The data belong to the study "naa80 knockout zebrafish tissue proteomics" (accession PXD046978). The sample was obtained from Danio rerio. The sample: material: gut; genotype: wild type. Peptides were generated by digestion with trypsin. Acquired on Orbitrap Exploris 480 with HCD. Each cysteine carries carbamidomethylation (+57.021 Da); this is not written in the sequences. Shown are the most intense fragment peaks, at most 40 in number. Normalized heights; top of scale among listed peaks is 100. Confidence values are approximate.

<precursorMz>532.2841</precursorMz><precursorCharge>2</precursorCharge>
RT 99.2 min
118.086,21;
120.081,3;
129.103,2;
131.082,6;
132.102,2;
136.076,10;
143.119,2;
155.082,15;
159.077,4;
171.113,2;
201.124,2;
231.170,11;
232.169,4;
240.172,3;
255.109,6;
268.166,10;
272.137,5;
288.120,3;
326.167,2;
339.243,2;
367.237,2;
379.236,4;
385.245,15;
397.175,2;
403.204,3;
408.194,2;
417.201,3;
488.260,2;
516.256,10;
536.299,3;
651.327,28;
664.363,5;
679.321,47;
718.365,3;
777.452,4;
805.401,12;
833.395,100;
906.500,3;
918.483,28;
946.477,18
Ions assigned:
118.09 y1
231.17 y2
385.25 y4
272.14 b2
516.26 b4
679.32 b5
833.40 b7
417.20 b7^2+
946.48 b8
255.11 b2-NH3
408.19 b7-H2O^2+
488.26 a4
651.33 a5
805.40 a7
918.48 a8
143.12 GL-CO internal
155.08 PG internal
171.11 GL internal
268.17 PGL internal
120.08 imm F
136.08 imm Y
Best match: DRPFYPGLV (prob. 99%)
Modified residues: none
Molecular formula: C51H74N12O13
Theoretical neutral mass: 1062.5498 Da
Mass error: +3.6 ppm
Bonds covered: 5 of 8
Order not shown by the fragments: D1-R2, P3-F4, P6-G7